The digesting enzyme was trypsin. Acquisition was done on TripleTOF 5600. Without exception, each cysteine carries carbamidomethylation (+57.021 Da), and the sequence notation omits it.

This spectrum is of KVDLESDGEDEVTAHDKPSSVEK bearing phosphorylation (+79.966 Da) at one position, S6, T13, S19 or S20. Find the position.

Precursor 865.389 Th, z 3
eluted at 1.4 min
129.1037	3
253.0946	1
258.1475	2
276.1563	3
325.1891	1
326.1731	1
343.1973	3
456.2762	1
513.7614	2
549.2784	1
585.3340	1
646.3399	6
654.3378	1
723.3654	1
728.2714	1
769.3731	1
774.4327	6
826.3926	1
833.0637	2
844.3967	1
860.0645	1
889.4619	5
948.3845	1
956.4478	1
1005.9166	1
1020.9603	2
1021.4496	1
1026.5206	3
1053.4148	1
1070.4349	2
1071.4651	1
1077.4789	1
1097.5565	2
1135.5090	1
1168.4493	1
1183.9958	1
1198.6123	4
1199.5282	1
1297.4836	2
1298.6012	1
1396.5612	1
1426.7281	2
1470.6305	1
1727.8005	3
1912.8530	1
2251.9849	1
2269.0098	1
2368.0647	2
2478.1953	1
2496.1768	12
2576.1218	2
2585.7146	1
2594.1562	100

ion(s): y11 at 1198.6123, b11 at 1297.4836 and y16 at 1727.8005 | fits: S6 | does not fit: T13. Modification at S6 explains y6 at 646.3399, y7 at 774.4327 and y8 at 889.4619; modification at S19 does not. The ion evidence from y6 at 646.3399, y7 at 774.4327 and y8 at 889.4619 matches a modified S6 and not a modification on S20. The modification sits at S6, so the peptide is KVDLES[Phospho]DGEDEVTAHDKPSSVEK.

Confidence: firm, 99%
Fragment annotation: y1-H2O (129.1037) | y2-H2O (258.1475) | y2 (276.1563) | b3-H2O (325.1891) | b3-NH3 (326.1731) | b3 (343.1973) | b4 (456.2762) | y9^2+ (513.7614) | y5 (549.2784) | b5 (585.3340) | y6 (646.3399) | b6-H3PO4 (654.3378) | b7-H3PO4 (769.3731) | y7 (774.4327) | b8-H3PO4 (826.3926) | y8 (889.4619) | y18-H3PO4^2+ (956.4478) | y19-H3PO4^2+ (1020.9603) | y9 (1026.5206) | b9 (1053.4148) | y20-H3PO4^2+ (1077.4789) | y10 (1097.5565) | b10 (1168.4493) | y21^2+ (1183.9958) | y11 (1198.6123) | b11-H3PO4 (1199.5282) | b11 (1297.4836) | b12 (1396.5612) | y13 (1426.7281) | b14-H3PO4 (1470.6305) | y16 (1727.8005) | y20 (2251.9849) | y21-H3PO4 (2269.0098) | y22-H3PO4 (2368.0647) | precursor (2594.1562)